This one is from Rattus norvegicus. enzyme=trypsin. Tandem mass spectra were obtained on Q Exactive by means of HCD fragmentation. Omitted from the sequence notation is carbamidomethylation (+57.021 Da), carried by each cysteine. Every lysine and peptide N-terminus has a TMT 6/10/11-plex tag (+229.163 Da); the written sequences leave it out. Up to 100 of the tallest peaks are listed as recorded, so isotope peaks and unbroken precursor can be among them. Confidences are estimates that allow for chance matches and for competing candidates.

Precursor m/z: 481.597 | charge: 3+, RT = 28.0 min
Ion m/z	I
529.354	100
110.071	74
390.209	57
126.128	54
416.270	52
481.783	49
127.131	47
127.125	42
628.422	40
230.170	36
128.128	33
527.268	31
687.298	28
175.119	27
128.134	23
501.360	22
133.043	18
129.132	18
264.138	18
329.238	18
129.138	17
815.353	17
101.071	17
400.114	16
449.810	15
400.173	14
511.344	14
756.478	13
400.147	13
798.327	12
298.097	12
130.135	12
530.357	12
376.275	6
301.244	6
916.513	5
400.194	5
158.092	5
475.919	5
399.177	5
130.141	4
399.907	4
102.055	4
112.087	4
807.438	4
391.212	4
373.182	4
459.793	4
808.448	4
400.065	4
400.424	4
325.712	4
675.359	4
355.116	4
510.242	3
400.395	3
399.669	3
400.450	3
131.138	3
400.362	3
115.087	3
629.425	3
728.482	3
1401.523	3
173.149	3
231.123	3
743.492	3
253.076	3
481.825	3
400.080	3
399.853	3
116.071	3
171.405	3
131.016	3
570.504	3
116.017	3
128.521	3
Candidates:
1) VSLVQCHGGTR (prob. 99%)
Calculated monoisotopic mass: 1441.7663 Da; Intensity explained: 82%; Protein match: BLOC-2 complex member HPS6 (Hps6, Q7M733); Location: 289-299; Protein's organism: Rattus norvegicus
Fragment ions: 101.071: Imm-Q, 110.071: Imm-H, 112.087: Imm-R-NH3, 126.128: reporter ion, 127.125: reporter ion, 127.131: reporter ion, 128.128: reporter ion, 128.134: reporter ion, 129.132: reporter ion, 129.138: reporter ion, 130.135: reporter ion, 130.141: reporter ion, 131.138: reporter ion, 133.043: Imm-C(cam), 158.092: y1-NH3, 175.119: y1, 230.170: whole tag, 264.138: y5^2+, 298.097: int CH, 301.244: a1, 329.238: b1, 355.116: int CHG, 373.182: y4-NH3, 390.209: y4, 391.212: y4 iso1, 399.177: y7-H2O^2+, 399.669: y7-NH3^2+, 416.270: b2, 475.919: parent-NH3^3+, 501.360: a3, 510.242: y5-NH3, 511.344: b3-H2O, 527.268: y5, 529.354: b3, 530.357: b3 iso1, 628.422: b4, 629.425: b4 iso1, 687.298: y6, 728.482: a5, 756.478: b5, 798.327: y7-NH3, 815.353: y7, 916.513: b6